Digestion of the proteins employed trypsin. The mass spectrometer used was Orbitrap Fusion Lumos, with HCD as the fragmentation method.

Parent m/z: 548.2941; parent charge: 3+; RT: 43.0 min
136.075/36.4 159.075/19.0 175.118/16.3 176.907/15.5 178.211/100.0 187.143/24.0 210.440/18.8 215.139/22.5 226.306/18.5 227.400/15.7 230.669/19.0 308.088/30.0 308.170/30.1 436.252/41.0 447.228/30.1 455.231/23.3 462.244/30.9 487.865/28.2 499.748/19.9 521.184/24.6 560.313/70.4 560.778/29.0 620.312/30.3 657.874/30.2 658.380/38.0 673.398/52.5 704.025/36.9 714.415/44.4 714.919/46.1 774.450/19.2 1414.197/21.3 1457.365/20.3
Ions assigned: y1 +R (175.118), y4 +NGT (447.228), y5 +L (560.313), y6 +I (673.398), b3 +AHV (308.170), b5 +PG (462.244), imm. Y (136.075)
Putative peptide: AHVPGPYTFILNGTR
Certainty: 90%
Also possible: none
Modified residues: none | Monoisotopic mass: 1641.8627 Da | Error: -1.4 ppm | Explained intensity: 27% | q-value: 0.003